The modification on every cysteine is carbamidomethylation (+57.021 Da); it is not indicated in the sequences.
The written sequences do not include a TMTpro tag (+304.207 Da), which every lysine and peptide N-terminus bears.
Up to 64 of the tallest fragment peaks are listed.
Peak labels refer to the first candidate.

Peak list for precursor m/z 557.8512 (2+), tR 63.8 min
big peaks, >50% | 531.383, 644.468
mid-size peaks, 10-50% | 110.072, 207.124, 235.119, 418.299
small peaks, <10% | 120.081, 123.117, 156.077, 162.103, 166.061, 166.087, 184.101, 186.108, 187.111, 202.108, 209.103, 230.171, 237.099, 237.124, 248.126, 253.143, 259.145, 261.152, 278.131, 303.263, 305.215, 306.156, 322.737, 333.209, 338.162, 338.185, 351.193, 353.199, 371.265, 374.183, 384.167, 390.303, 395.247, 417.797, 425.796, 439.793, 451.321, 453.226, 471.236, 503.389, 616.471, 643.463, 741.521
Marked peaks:
mz,ion
166.087,y_1
237.124,y_2
374.183,y_3
471.236,y_4
418.299,b_1
531.383,b_2
644.468,b_3
741.521,b_4
439.793,b_5^2
453.226,y_4-H2O
390.303,a_1
503.389,a_2
616.471,a_3
207.124,internal PH-CO
209.103,internal HA
235.119,internal PH
306.156,internal PHA
110.072,imm(H)
120.081,imm(F)
305.215,intact tag
Match: LLLPHAF
Estimated confidence: confident, 99%
Mods: only the fixed ones
Calculated mass: 1113.6871 Da
Precursor mass error: +0.7 ppm
Matched intensity: 82%
Bond coverage: 6 of 6
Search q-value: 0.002
Protein match: Proline-rich protein PRCC (PRCC, Q92733)
Residues: 198-204
Species: Homo sapiens
Observed mass: 1113.688 Da
Termini: one end was not made by the enzyme
Order not shown by the fragments: none

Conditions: Taxonomy: Homo sapiens. Conditions of this sample: material: cells; health: childhood B cell precursor acute lymphoblastic leukemia; extract: soluble protein after heat treatment; fraction: 55. Proteolytic enzyme: trypsin. MS instrument: Q Exactive HF | fragmentation: HCD.